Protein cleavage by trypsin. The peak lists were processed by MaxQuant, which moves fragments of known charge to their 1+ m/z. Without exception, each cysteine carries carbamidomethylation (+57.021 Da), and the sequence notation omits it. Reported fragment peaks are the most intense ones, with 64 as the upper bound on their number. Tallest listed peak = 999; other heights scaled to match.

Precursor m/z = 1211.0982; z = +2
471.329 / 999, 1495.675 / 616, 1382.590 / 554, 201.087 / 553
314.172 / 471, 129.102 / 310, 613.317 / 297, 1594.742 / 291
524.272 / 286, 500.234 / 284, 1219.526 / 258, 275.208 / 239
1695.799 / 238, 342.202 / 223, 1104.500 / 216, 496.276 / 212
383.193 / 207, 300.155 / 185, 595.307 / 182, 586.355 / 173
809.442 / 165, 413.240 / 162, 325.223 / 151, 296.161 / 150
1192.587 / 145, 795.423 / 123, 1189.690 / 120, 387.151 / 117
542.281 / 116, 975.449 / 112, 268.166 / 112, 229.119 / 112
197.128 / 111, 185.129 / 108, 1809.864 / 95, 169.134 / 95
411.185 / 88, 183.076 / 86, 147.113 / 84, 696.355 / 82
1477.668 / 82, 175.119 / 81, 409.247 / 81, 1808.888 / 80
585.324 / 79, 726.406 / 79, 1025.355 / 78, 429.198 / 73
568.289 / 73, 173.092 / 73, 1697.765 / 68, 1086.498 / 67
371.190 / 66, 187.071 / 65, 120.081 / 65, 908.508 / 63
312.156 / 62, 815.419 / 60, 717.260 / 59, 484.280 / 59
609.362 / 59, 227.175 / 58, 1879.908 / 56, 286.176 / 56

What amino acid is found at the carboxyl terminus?
It is lysine (K).

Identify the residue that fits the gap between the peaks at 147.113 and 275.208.
Subtraction gives 128.095, which matches the residue mass of lysine (K) (128.095).

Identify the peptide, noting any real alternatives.
EALLDALTVLYDECNDDPVKK 99%

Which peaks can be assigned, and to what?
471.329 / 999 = y4, 1495.675 / 616 = y12, 1382.590 / 554 = y11, 201.087 / 553 = b2
314.172 / 471 = b3, 129.102 / 310 = y1-18, 613.317 / 297 = b6, 1594.742 / 291 = y13
524.272 / 286 = b5-18, 500.234 / 284 = ?, 1219.526 / 258 = y10, 275.208 / 239 = y2
1695.799 / 238 = y14, 342.202 / 223 = int(LLD), 1104.500 / 216 = y9, 496.276 / 212 = ?
383.193 / 207 = ?, 300.155 / 185 = int(LDA), 595.307 / 182 = b6-18, 586.355 / 173 = y5
809.442 / 165 = b8-18, 413.240 / 162 = int(ALLD), 325.223 / 151 = int(PVK), 296.161 / 150 = b3-18
1192.587 / 145 = ?, 795.423 / 123 = ?, 1189.690 / 120 = ?, 387.151 / 117 = ?
542.281 / 116 = b5, 975.449 / 112 = y8, 268.166 / 112 = ?, 229.119 / 112 = int(LD)
197.128 / 111 = int(PV), 185.129 / 108 = int(AL), 1809.864 / 95 = ?, 169.134 / 95 = int(PV-28)
411.185 / 88 = ?, 183.076 / 86 = b2-18, 147.113 / 84 = y1, 696.355 / 82 = ?
1477.668 / 82 = y12-18, 175.119 / 81 = ?, 409.247 / 81 = b4-18, 1808.888 / 80 = y15
585.324 / 79 = a6, 726.406 / 79 = b7, 1025.355 / 78 = ?, 429.198 / 73 = ?
568.289 / 73 = ?, 173.092 / 73 = a2, 1697.765 / 68 = ?, 1086.498 / 67 = y9-18
371.190 / 66 = ?, 187.071 / 65 = int(DA), 120.081 / 65 = ?, 908.508 / 63 = b9-18
312.156 / 62 = int(DPV), 815.419 / 60 = y7, 717.260 / 59 = ?, 484.280 / 59 = ?
609.362 / 59 = ?, 227.175 / 58 = int(LL), 1879.908 / 56 = y16, 286.176 / 56 = a3